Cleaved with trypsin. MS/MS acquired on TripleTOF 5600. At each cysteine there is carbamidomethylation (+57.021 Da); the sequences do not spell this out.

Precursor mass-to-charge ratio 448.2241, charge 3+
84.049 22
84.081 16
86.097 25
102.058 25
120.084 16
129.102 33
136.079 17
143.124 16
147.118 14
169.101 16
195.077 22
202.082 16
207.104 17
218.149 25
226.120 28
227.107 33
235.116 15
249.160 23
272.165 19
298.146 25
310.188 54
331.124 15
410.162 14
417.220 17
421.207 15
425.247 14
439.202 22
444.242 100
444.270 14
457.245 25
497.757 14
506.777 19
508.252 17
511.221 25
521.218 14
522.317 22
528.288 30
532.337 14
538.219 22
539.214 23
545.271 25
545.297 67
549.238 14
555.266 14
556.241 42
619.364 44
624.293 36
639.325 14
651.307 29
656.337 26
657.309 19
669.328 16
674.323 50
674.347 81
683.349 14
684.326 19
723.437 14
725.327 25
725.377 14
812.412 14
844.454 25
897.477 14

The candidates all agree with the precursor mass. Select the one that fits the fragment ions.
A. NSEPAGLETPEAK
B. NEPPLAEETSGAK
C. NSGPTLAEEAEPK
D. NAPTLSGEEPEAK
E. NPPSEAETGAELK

Best fit: A
Counting the matched b and y ions gives 10 for A, 1 for B, 2 for C, 2 for D and 0 for E.

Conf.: secure
Explained peaks:
444.24: y4
674.35: y6
545.30: y5
556.24: b6
129.10: y1-H2O
651.31: b7-H2O
226.12: internal-PAG
656.34: y6-H2O
86.10: imm(L/I)
218.15: y2
844.45: y8
539.21: b6-NH3
538.22: b6-H2O
506.78: y10++
657.31: y6-NH3
669.33: b7
84.08: imm(K-NH3)
202.08: b2
331.12: b3
897.48: y9-H2O
497.76: y10-H2O++
410.16: b4-H2O